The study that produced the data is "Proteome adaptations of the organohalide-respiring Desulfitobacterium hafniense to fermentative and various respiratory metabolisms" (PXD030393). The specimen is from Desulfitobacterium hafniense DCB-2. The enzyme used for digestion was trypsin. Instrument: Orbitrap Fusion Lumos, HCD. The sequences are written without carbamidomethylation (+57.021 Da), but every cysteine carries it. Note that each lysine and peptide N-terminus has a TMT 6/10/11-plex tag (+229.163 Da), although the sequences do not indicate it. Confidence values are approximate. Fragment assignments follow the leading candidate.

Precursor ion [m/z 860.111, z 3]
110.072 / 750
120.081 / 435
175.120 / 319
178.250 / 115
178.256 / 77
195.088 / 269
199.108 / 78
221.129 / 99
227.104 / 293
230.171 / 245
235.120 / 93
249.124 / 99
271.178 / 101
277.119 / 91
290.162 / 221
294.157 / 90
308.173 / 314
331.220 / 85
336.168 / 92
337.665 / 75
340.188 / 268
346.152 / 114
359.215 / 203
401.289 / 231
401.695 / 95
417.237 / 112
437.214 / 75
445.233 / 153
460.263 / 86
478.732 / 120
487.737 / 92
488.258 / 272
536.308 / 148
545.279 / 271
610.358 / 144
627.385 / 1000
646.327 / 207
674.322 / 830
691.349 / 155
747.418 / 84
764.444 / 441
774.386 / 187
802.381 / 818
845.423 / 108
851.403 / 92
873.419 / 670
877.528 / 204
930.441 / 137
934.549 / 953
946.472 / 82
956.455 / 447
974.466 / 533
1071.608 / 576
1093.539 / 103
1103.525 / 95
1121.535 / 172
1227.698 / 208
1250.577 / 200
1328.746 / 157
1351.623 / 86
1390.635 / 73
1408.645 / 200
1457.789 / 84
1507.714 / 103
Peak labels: imm H = 110.072 | imm F = 120.081 | y(1) = 175.120 | internal HG = 195.088 | internal PE-CO = 199.108 | internal TF-CO = 221.129 | internal PE = 227.104 | tag ion = 230.171 | internal HP = 235.120 | internal TF = 249.124 | y(2)-NH3 = 271.178 | internal FE = 277.119 | internal GVH = 294.157 | internal HGL = 308.173 | a(1) = 331.220 | internal PEI = 340.188 | b(1) = 359.215 | y(3) = 401.289 | internal HGLH = 445.233 | a(2) = 460.263 | b(2) = 488.258 | y(9) 2+ = 536.308 | b(3) = 545.279 | y(5)-NH3 = 610.358 | y(5) = 627.385 | a(4) = 646.327 | b(4) = 674.322 | y(6)-NH3 = 747.418 | y(6) = 764.444 | a(5) = 774.386 | b(5) = 802.381 | a(6) = 845.423 | b(14) 2+ = 851.403 | b(6) = 873.419 | y(7) = 877.528 | y(8) = 934.549 | a(7) = 946.472 | b(7)-H2O = 956.455 | b(7) = 974.466 | y(9) = 1071.608 | a(8) = 1093.539 | b(8)-H2O = 1103.525 | b(8) = 1121.535 | y(11) = 1227.698 | b(9) = 1250.577 | y(12) = 1328.746 | b(10) = 1351.623 | b(11)-H2O = 1390.635 | b(11) = 1408.645 | y(13) = 1457.789 | b(12) = 1507.714
Best match: EEGEQATFETGVHGLHPEIIR - high, 99%
Elemental formula: C110[13C]4H177N30[15N]O37; Protein's organism: Desulfitobacterium hafniense; Order not shown by the fragments: P17-E18